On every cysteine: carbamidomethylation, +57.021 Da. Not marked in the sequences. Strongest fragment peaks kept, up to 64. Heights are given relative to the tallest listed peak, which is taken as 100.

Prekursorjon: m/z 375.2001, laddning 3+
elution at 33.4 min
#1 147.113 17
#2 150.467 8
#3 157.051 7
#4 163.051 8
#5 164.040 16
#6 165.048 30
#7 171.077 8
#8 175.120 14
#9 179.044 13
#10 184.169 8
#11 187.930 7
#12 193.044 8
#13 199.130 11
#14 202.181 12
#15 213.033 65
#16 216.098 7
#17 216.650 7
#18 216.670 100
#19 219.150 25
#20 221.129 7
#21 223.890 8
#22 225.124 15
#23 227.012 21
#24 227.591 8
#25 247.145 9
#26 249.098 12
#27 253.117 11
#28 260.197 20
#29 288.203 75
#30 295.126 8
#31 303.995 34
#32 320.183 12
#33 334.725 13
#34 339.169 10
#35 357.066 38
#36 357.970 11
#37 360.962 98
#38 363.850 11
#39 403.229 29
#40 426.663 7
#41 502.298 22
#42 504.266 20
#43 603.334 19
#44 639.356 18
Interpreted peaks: 175.12: y1; 216.10: a2; 288.20: y2; 320.18: y5++; 339.17: b3-H2O; 403.23: y3; 502.30: y4; 639.36: y5
Top hit: NELQHVDLR
Probability: 99%
Modifications: none; Chemical formula: C47H78N16O16; Precursor error: +0.3 ppm; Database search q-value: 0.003; Protein: WD repeat-containing protein 11 (wdr11, F1QEB7); Protein positions: 550-558; Neutral mass: 1122.578 Da

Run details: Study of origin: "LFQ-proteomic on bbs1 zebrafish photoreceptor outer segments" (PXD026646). Sample species: Danio rerio. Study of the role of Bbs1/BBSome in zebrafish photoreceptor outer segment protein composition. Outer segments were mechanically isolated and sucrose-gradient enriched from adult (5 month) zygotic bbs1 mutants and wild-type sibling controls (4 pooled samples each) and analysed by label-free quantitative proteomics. Sample details: material: photoreceptor outer segments (retina); genotype: wild type sibling; time: adult, 5 months; extract: sucrose gradient enriched outer segments. Proteolytic enzyme: trypsin. The mass spectrometer used was Q Exactive HF, with HCD as the fragmentation method.